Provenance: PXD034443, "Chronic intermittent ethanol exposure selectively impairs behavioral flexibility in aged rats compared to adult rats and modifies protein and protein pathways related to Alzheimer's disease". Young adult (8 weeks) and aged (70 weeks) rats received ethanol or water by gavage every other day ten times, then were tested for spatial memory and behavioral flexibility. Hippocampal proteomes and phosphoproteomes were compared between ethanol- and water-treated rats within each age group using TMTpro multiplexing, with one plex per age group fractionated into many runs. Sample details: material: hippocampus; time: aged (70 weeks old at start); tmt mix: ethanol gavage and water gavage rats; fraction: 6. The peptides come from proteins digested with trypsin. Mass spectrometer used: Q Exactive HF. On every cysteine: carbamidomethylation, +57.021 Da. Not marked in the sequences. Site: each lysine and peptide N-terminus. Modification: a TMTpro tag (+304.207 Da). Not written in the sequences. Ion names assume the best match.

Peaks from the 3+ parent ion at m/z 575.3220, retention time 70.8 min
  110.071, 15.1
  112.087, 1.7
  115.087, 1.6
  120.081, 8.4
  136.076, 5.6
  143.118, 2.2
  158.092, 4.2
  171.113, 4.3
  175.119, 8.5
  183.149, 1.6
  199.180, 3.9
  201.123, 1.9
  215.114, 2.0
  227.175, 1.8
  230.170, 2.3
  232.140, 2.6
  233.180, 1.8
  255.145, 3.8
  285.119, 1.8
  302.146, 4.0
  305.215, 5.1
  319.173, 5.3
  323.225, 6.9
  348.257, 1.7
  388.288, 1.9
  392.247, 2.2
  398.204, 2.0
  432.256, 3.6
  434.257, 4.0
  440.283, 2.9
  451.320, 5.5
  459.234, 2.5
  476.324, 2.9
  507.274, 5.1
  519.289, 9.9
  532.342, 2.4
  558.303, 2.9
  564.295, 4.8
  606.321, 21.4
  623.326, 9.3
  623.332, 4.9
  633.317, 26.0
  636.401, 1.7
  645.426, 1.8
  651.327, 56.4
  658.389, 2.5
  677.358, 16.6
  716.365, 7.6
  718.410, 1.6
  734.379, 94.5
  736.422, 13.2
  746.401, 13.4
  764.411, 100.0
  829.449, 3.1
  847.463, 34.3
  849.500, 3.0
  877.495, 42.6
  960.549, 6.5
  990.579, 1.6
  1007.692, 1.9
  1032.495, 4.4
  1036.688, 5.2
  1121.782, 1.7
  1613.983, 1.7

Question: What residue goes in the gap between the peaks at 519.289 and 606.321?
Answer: The gap amounts to 87.032; the matching residue is serine (S) at residue mass 87.032.

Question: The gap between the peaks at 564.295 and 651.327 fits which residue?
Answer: The separation is 87.032, consistent with serine (S) at residue mass 87.032.

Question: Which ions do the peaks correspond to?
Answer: 175.12 is y1 +R, 232.14 is y2 +G, 319.17 is y3 +S, 432.26 is y4 +L, 519.29 is y5 +S, 606.32 is y6 +S, 677.36 is y7 +A, 734.38 is y8 +G, 847.46 is y9 +L, 960.55 is y10 +L, 392.25 is b1 +S, 507.27 is b2 +D, 564.30 is b3 +G, 651.33 is b4 +S, 764.41 is b5 +L, 877.50 is b6 +L, 990.58 is b7 +L, 158.09 is y1-NH3, 215.11 is y2-NH3, 302.15 is y3-NH3, 716.37 is y8-H2O, 829.45 is y9-H2O, 633.32 is b4-H2O, 746.40 is b5-H2O, 623.33 is a4, 736.42 is a5, 849.50 is a6, 143.12 is LG-CO internal, 171.11 is LG internal, 199.18 is LL-CO internal, 201.12 is SL internal, 227.18 is LL internal, 112.09 is immonium R-NH3, 305.22 is tag ion

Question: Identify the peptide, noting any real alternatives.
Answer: SDGSLLLGASSLSGR (secure, 99%)

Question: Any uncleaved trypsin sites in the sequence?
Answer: None were missed.

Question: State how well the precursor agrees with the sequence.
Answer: Expected m/z 575.3218; deviation +0.3 ppm.